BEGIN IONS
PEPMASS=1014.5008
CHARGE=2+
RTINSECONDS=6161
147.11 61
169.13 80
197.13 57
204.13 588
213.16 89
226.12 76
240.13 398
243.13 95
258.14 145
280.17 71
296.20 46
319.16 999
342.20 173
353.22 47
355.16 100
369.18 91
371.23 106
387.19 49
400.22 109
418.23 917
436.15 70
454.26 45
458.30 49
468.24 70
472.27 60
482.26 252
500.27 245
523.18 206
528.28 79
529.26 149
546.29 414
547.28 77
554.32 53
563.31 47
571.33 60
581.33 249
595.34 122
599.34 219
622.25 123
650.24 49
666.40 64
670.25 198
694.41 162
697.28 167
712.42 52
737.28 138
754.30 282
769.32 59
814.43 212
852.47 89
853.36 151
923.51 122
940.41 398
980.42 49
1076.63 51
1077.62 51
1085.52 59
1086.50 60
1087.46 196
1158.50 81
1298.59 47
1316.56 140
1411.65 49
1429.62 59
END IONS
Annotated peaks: {"y1 +K": 147.11, "y2 +G": 204.13, "y3 +D": 319.16, "y4 +V": 418.23, "y5 +Q": 546.29, "y6 +C(triox)": 697.28, "y7 +G": 754.30, "y8 +V": 853.36, "y9 +S": 940.41, "y10 +F": 1087.46, "y11 +A": 1158.50, "y13 +GT": 1316.56, "b3 +GTV": 258.14, "b4 +L": 371.23, "b5 +E": 500.27, "b6 +V": 599.34, "b7 +L": 712.42, "y4-H2O": 400.22, "y5-H2O": 528.28, "y5-NH3": 529.26, "y7-NH3": 737.28, "y13-H2O": 1298.59, "y14-H2O": 1411.65, "b3-H2O": 240.13, "b4-H2O": 353.22, "b5-H2O": 482.26, "b6-H2O": 581.33, "b7-H2O": 694.41, "b9-H2O": 852.47, "b10-H2O": 923.51, "a5": 472.27, "int. VL": 213.16, "int. LE": 243.13, "int. VLE": 342.20, "int. VGC(triox)Q": 436.15}
Candidates:
#1 GTVLEVLGTAFSVGC(triox)QVDGK: 90%
Mods: trioxidation on C15; Calculated mass: 2026.9881 Da; Mass error: -0.5 ppm; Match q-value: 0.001; Protein match: 60S ribosomal protein L12 (SMACR_04007, A0A8S8ZKE5); Protein's organism: Sordaria macrospora; Precursor neutral mass: 2026.987 Da; Order not shown by the fragments: G1-V3, G8-T9

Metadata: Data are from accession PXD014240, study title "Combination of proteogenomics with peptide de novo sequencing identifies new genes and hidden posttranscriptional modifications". The origin of the sample is Sordaria macrospora. Experimental condition: strain: R19027 (wild type); genotype: wild type; genome: PRJNA391581; material: mycelium; time: 7 days; medium: BMM liquid medium; method: trypsin digestion, pH 8. Digestion enzyme: trypsin.